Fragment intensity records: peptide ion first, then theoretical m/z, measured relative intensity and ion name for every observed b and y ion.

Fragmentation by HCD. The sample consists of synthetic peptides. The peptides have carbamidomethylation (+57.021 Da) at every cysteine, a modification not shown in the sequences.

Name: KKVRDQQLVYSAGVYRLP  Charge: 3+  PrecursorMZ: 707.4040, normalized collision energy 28
116.071 76 y1
129.102 299 b2^2+
257.197 33 b2
385.256 31 y3
442.259 152 b7^2+
498.801 583 b8^2+
548.335 999 b9^2+
627.394 51 b5
629.867 397 b10^2+
647.388 90 y5
673.383 215 b11^2+
704.409 464 y6
708.902 182 b12^2+
737.412 92 b13^2+
775.446 314 y7
786.946 60 b14^2+
862.478 492 y8
932.507 62 y16^2+
946.529 41 b16^2+
996.595 107 b8
1003.071 35 b17^2+
1025.542 490 y9
1095.663 85 b9
1124.610 117 y10

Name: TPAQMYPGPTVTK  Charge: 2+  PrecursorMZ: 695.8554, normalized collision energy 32
147.113 78 y1
199.108 241 b2
248.160 176 y2
270.145 186 b3
347.229 46 y3
350.205 30 y7^2+
398.203 205 b4
448.277 8 y4
529.244 108 b5
545.329 92 y5
561.287 8 y10^2+
602.351 96 y6
645.332 96 y12^2+
692.307 90 b6
699.404 999 y7
846.381 46 b8
862.467 370 y8
993.507 256 y9
1044.482 21 b10
1121.566 84 y10
1143.550 12 b11
1192.603 156 y11

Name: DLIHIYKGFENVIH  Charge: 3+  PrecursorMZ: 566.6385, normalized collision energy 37
156.077 999 y1
229.118 207 b2
269.161 202 y2
342.202 14 b3
368.229 31 y3
378.208 3 b6^2+
379.695 9 y6^2+
470.766 4 b8^2+
472.253 62 y8^2+
479.261 226 b4
482.272 68 y4
544.300 3 b9^2+
553.785 42 y9^2+
592.345 110 b5
608.822 13 b10^2+
610.327 40 y10^2+
611.315 61 y5
665.843 26 b11^2+
678.857 64 y11^2+
715.377 9 b12^2+
735.399 6 y12^2+
755.409 38 b6
758.383 23 y6
815.405 89 y7
883.504 4 b7
940.525 6 b8
943.500 36 y8
1087.594 5 b9
1106.563 45 y9
1216.636 5 b10
1219.647 12 y10

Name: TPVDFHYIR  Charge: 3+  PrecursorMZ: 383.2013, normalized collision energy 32
175.119 381 y1
199.108 95 b2
288.203 350 y2
294.666 598 y4^2+
368.200 563 y5^2+
413.203 26 b4
425.714 614 y6^2+
451.266 999 y3
475.248 715 y7^2+
523.775 244 y8^2+
588.325 397 y4
735.394 336 y5
850.421 607 y6
949.489 164 y7

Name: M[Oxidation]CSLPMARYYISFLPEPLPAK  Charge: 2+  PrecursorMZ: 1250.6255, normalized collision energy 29
147.113 83 y1
308.073 65 b2
315.203 999 y3
508.189 42 b4
525.340 566 y5
751.435 505 y7
864.519 59 y8
875.412 54 b14^2+
997.034 54 y17^2+
1093.528 36 b18^2+
1097.092 38 y19^2+
1098.619 87 y10
1402.632 67 b11
1636.732 58 b13
1749.816 276 b14
1975.911 129 b16

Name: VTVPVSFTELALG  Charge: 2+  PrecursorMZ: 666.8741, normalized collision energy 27
189.123 999 y2
201.123 292 b2
260.160 84 y3
300.192 47 b3
373.245 65 y4
397.245 58 b4
603.335 67 y6
960.504 435 b9
1033.556 143 y10
1073.588 207 b10
1144.625 218 b11

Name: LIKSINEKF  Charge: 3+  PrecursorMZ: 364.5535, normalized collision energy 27
166.086 270 y1
227.175 91 b2
294.181 266 y2
355.270 18 b3
423.224 138 y3
433.243 999 y7^2+
442.302 83 b4
489.785 782 y8^2+
537.267 318 y4
650.351 104 y5
737.383 995 y6
865.478 214 y7

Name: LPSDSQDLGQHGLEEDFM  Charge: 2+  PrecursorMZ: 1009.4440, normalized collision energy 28
150.058 51 y1
211.144 156 b2
297.127 176 y2
298.176 67 b3
412.154 37 y3
413.203 162 b4
500.235 43 b5
541.196 87 y4
589.775 28 b11^2+
618.286 102 b12^2+
628.294 79 b6
670.239 37 y5
674.828 97 b13^2+
739.350 255 b14^2+
743.321 272 b7
803.871 210 b15^2+
840.344 45 y7
856.405 89 b8
861.384 999 b16^2+
934.919 441 b17^2+
952.902 827 y17^2+
977.403 281 y8
1041.485 98 b10
1162.483 212 y10
1178.544 138 b11
1235.565 56 b12
1275.567 171 y11
1348.649 116 b13
1390.594 81 y12
1477.692 88 b14
1518.653 30 y13
1605.685 107 y14
1606.734 59 b15
1721.761 57 b16
1807.744 85 y16

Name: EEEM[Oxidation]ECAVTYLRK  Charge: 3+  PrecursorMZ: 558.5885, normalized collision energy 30
147.113 223 y1
290.184 102 y4^2+
303.214 62 y2
340.708 222 y5^2+
390.242 92 y6^2+
416.298 167 y3
425.761 50 y7^2+
505.776 190 y8^2+
570.298 471 y9^2+
579.361 318 y4
643.815 328 y10^2+
680.409 999 y5
708.336 353 y11^2+
772.858 66 y12^2+
779.477 201 y6
850.515 164 y7
1010.545 104 y8
1139.588 55 y9

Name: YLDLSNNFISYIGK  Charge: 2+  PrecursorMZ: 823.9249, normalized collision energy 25
147.113 38 y1
204.134 589 y2
277.155 425 b2
317.218 233 y3
392.182 893 b3
480.282 169 y4
505.266 132 b4
528.280 6 y9^2+
567.314 496 y5
571.796 34 y10^2+
592.298 82 b5
628.338 32 y11^2+
680.398 199 y6
685.851 65 y12^2+
706.341 22 b6
742.393 75 y13^2+
820.384 40 b7
827.466 167 y7
941.509 170 y8
967.452 62 b8
1055.552 372 y9
1080.536 68 b9
1142.584 999 y10
1167.568 63 b10
1255.668 300 y11
1330.631 41 b11
1370.695 848 y12
1443.715 56 b12
1483.779 42 y13

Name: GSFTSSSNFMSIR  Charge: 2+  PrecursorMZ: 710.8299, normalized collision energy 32
145.061 50 b2
175.119 209 y1
288.203 64 y2
292.129 55 b3
375.235 212 y3
384.197 7 y6^2+
393.177 123 b4
480.209 22 b5
506.276 197 y4
565.269 22 y10^2+
567.241 15 b6
638.803 6 y11^2+
653.344 178 y5
767.387 197 y6
854.419 453 y7
941.451 836 y8
1028.483 999 y9
1129.531 495 y10
1276.599 36 y11

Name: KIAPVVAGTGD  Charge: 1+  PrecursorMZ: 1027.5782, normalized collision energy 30
313.223 244 b3
420.173 208 y5
509.345 195 b5
519.241 260 y6
608.413 647 b6
679.450 690 b7
715.362 999 y8
786.399 290 y9
837.519 257 b9

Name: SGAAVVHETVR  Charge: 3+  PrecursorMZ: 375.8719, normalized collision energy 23
145.061 480 b2
175.119 190 y1
216.098 158 b3
287.135 62 b4
321.172 337 y5^2+
370.706 338 y6^2+
420.240 431 y7^2+
455.759 986 y8^2+
476.248 263 b10^2+
491.277 999 y9^2+
504.278 220 y4
519.788 963 y10^2+
641.337 239 y5
740.405 224 y6